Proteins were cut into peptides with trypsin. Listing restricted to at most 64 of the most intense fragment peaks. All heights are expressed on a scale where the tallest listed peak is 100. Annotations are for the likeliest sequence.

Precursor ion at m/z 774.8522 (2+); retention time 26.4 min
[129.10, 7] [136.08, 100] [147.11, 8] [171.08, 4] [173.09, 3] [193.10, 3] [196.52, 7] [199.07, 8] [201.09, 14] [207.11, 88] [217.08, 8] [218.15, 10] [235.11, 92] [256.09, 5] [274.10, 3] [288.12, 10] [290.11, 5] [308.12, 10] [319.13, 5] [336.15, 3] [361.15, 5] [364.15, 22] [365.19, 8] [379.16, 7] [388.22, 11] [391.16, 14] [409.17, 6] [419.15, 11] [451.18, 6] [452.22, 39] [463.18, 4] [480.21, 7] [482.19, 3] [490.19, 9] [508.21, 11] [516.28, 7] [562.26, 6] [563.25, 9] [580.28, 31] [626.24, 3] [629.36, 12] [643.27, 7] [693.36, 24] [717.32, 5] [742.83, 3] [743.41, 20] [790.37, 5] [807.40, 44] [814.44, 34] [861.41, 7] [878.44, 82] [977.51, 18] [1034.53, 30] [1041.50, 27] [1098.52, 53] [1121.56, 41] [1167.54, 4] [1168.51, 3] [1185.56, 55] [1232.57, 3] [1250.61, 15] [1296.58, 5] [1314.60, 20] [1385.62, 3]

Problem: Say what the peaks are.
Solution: 147.11: y1+ | 218.15: y2+ | 365.19: y3+ | 452.22: y4+ | 580.28: y5+ | 693.36: y6+ | 807.40: y7+ | 878.44: y8+ | 1041.50: y9+ | 1098.52: y10+ | 1185.56: y11+ | 1314.60: y12+ | 235.11: b2+ | 364.15: b3+ | 451.18: b4+ | 508.21: b5+ | 129.10: y1-H2O+ | 388.22: y4-CH4SO+ | 516.28: y5-CH4SO+ | 562.26: y5-H2O+ | 563.25: y5-NH3+ | 629.36: y6-CH4SO+ | 743.41: y7-CH4SO+ | 790.37: y7-NH3+ | 814.44: y8-CH4SO+ | 861.41: y8-NH3+ | 977.51: y9-CH4SO+ | 1034.53: y10-CH4SO+ | 1121.56: y11-CH4SO+ | 1167.54: y11-H2O+ | 1250.61: y12-CH4SO+ | 1296.58: y12-H2O+ | 490.19: b5-H2O+ | 207.11: a2+ | 336.15: a3+ | 480.21: a5+ | 173.09: AE-CO internal | 199.07: ES-H2O internal | 201.09: AE internal | 217.08: ES internal | 256.09: ESG-H2O internal | 274.10: ESG internal | 288.12: AES internal | 290.11: SGY-H2O internal | 308.12: SGY internal | 379.16: SGYA internal | 136.08: imm. Y

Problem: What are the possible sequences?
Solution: YAESGYANLQSM(ox)AK
Est. probability: 99%